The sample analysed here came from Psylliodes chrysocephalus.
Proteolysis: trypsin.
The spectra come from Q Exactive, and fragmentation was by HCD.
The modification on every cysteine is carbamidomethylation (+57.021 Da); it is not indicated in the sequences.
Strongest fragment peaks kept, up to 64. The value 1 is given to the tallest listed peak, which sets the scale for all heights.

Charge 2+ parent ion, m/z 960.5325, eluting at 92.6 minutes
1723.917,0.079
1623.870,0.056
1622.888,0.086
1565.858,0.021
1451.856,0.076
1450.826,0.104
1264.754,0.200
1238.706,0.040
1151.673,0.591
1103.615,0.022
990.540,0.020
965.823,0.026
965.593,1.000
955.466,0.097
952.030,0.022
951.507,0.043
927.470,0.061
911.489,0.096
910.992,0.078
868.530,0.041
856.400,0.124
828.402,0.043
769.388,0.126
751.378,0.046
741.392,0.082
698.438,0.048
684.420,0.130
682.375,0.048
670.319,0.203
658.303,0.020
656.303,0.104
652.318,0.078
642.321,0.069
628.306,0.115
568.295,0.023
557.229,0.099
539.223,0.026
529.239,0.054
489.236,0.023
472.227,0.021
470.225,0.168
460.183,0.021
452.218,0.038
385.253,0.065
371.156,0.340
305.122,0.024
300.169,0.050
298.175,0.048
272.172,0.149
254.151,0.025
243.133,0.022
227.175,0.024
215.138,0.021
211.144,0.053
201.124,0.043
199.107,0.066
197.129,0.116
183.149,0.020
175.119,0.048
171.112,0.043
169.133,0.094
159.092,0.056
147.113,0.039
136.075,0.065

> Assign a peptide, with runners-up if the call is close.
VPTGDWLWPAIWLLPR - 99%

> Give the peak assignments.
175.119 [y1], 272.172 [y2], 385.253 [y3], 684.420 [y5], 868.530 [y7], 965.593 [y8], 1151.673 [y9], 1264.754 [y10], 1450.826 [y11], 1565.858 [y12], 1622.888 [y13], 1723.917 [y14], 910.992 [y15^2], 197.129 [b2], 298.175 [b3], 470.225 [b5], 656.303 [b6], 769.388 [b7], 955.466 [b8], 452.218 [b5-H2O], 751.378 [b7-H2O], 169.133 [a2], 628.306 [a6], 741.392 [a7], 927.470 [a8], 171.112 [internal PT-CO], 183.149 [internal LP-CO], 199.107 [internal PT], 211.144 [internal LP], 227.175 [internal LL], 300.169 [internal WL], 371.156 [internal PTGD], 460.183 [internal TGDW], 670.319 [internal PTGDWL], 159.092 [imm(W)], 911.489 [y15^2 isotope]

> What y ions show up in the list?
y1, y2, y3, y5, y7, y8, y9, y10, y11, y12, y13, y14 and y15.

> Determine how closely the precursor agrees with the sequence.
Error +2.4 ppm vs. calculated m/z 960.5302.

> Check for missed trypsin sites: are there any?
Zero.